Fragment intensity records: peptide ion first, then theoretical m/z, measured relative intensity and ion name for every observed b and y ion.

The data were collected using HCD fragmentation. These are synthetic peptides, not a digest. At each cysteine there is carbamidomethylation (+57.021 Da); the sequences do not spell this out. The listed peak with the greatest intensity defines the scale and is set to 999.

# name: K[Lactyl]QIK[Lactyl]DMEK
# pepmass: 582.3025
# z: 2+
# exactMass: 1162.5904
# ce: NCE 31
|Product m/z|abundance|ion|
|-----|-----|-----|
|147.113|331|y1|
|276.155|115|y2|
|321.695|3|b4++|
|329.182|666|b2|
|379.208|17|b5++|
|407.196|270|y3|
|418.215|20|y6++|
|442.266|183|b3|
|444.728|1|b6++|
|482.244|22|y7++|
|522.223|268|y4|
|642.382|33|b4|
|722.339|555|y5|
|757.409|103|b5|
|835.423|999|y6|
|888.450|16|b6|
|963.482|229|y7|
|1017.492|1|b7|

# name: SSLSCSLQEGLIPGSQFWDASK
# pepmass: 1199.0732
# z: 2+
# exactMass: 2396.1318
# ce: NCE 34
|Product m/z|abundance|ion|
|-----|-----|-----|
|147.113|31|y1|
|175.071|10|b2|
|234.145|49|y2|
|288.155|36|b3|
|305.182|64|y3|
|375.187|44|b4|
|420.209|81|y4|
|535.218|22|b5|
|606.288|143|y5|
|622.250|14|b6|
|735.334|22|b7|
|753.357|121|y6|
|863.393|15|b8|
|881.415|24|y7|
|968.447|34|y8|
|992.435|17|b9|
|1025.469|38|y9|
|1049.457|44|b10|
|1122.521|999|y10|
|1162.541|20|b11|
|1235.605|124|y11|
|1348.690|13|y12|
|1405.711|77|y13|
|1534.754|34|y14|

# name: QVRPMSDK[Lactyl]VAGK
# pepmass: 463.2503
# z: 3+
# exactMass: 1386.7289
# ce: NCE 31
|Product m/z|abundance|ion|
|-----|-----|-----|
|147.113|854|y1|
|187.624|46|y4++|
|204.134|914|y2|
|241.148|158|b4++|
|275.171|999|y3|
|345.195|199|y6++|
|350.184|120|b6++|
|374.240|657|y4|
|388.711|328|y7++|
|557.290|146|b9++|
|574.356|306|y5|
|580.808|630|y10++|
|612.329|202|b5|
|630.342|344|y11++|
|689.383|204|y6|
|776.415|237|y7|
|814.388|899|b7|
|907.455|135|y8|
|1014.504|33|b8|

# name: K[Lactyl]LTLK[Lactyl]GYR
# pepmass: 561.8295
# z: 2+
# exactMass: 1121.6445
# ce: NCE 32
|Product m/z|abundance|ion|
|-----|-----|-----|
|175.119|157|y1|
|298.164|14|y4++|
|314.207|224|b2|
|338.182|22|y2|
|354.706|12|y5++|
|395.204|237|y3|
|415.255|179|b3|
|461.771|2|y7++|
|528.339|18|b4|
|595.320|197|y4|
|708.404|205|y5|
|728.455|2|b5|
|785.477|1|b6|
|809.452|999|y6|
|922.536|208|y7|

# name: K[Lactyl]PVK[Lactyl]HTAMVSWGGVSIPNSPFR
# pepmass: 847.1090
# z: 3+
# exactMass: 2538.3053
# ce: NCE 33
|Product m/z|abundance|ion|
|-----|-----|-----|
|175.119|59|y1|
|298.176|40|b2|
|359.188|87|y6++|
|367.713|15|b5++|
|397.245|82|b3|
|415.730|7|y7++|
|418.237|60|b6++|
|419.240|60|y3|
|453.756|251|b7++|
|506.272|42|y4|
|519.276|177|b8++|
|568.810|74|b9++|
|597.361|41|b4|
|612.326|90|b10++|
|620.315|42|y5|
|705.366|15|b11++|
|717.368|999|y6|
|733.877|21|b12++|
|734.420|51|b5|
|762.387|36|b13++|
|811.922|7|b14++|
|830.452|155|y7|
|835.467|46|b6|
|906.504|116|b7|
|917.484|633|y8|
|1016.552|87|y9|
|1037.545|176|b8|
|1073.574|278|y10|
|1130.595|539|y11|
|1136.613|206|b9|
|1223.645|112|b10|
|1316.675|106|y12|
|1403.707|137|y13|
|1409.725|14|b11|
|1502.775|17|y14|
|1523.767|26|b13|

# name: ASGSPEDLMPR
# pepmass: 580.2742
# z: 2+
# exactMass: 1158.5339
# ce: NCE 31
|Product m/z|abundance|ion|
|-----|-----|-----|
|159.076|502|b2|
|175.119|468|y1|
|216.098|93|b3|
|272.172|406|y2|
|303.130|215|b4|
|403.212|112|y3|
|429.213|958|y7++|
|472.729|107|y8++|
|516.296|295|y4|
|544.756|6|y10++|
|631.323|325|y5|
|644.252|19|b7|
|857.419|999|y7|
|944.451|154|y8|
|1001.472|291|y9|
|1088.504|28|y10|